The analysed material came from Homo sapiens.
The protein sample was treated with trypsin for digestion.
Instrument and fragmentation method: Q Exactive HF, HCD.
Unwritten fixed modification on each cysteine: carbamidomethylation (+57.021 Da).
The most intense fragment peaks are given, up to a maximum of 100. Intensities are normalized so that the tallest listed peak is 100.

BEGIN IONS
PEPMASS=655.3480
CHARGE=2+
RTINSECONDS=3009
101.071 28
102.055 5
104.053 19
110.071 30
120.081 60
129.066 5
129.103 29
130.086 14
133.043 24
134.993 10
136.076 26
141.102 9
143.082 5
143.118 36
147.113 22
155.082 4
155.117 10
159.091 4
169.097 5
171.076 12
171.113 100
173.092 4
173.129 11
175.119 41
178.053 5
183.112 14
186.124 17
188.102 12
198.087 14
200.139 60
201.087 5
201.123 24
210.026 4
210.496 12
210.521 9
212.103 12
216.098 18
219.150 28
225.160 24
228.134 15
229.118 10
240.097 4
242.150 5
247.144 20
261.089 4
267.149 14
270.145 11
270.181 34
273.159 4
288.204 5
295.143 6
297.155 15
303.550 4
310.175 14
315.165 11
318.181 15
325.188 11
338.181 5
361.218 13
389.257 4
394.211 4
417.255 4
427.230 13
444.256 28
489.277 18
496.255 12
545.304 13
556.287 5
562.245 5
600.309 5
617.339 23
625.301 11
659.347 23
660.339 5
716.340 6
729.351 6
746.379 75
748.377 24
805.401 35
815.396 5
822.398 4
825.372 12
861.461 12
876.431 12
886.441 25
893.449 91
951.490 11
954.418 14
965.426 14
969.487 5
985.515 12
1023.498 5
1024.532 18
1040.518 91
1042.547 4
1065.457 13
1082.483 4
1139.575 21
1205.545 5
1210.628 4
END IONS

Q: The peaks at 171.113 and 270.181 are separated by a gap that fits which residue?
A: The distance between the peaks is 99.068, which fits the residue mass of valine (V), 99.068.

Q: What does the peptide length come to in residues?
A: It contains 12 residues.

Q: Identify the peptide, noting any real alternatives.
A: VAVFFSNTPTRA
Confidence in the match: 99%

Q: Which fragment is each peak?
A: imm F (120.08), a2 (143.12), b2 (171.11), b3 (270.18), int(AVF) (318.18), int(VFF) (394.21), y4-NH3 (427.23), y4 (444.26), y5 (545.30), y6 (659.35), y7-NH3 (729.35), y7 (746.38), y8 (893.45), y9-NH3 (1023.50), y9 (1040.52), y10 (1139.58), y11 (1210.63)

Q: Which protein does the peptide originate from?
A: Collagen alpha-3(VI) chain (COL6A3, P12111), residues 2511 to 2522.

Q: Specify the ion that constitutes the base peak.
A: m/z: 171.113 | Ion: b2 | Description: the first 2 residues (VA), charge 1+

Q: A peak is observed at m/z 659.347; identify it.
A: m/z 659.347: y6, the last 6 residues (NTPTRA), charge 1+.